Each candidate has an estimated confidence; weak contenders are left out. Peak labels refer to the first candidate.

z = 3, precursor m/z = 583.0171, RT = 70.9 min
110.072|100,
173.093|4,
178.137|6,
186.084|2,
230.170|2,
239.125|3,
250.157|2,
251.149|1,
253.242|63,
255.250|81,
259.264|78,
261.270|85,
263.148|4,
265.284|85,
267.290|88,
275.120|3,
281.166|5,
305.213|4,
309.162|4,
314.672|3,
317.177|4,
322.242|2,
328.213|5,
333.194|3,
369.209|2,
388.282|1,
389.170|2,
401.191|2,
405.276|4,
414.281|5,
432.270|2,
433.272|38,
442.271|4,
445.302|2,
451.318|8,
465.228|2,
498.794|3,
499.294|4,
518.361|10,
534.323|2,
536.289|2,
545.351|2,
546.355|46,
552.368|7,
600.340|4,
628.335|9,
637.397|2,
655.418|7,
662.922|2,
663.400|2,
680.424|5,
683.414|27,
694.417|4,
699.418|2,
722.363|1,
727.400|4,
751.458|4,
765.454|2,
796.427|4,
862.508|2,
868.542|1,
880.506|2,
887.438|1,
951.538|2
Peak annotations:
y1: 451.32
y2: 552.37
y3: 680.42
y4: 751.46
y5: 880.51
y6: 951.54
b1: 433.27
b2: 546.36
b3: 683.41
b6++: 498.79
y3-NH3: 663.40
a1: 405.28
a2: 518.36
a3: 655.42
imm H: 110.07
cleaved tag: 305.21
Proposed peptide: (tmtpro)-QLHLAEAQTK(tmtpro), 99%
Calculated monoisotopic mass: 1746.0285 Da
Observed mass: 1746.029 Da
Order not shown by the fragments: none

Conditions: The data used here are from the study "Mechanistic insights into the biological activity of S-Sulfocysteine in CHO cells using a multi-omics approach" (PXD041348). The sample material stems from Cricetulus griseus. Sample conditions: run type: fraction series; strain: CHO-K1 GS; material: cells; extract: tryptic peptides, high pH reversed-phase fraction; fraction: fraction 3. Protease used: trypsin. These spectra were measured on timsTOF Pro.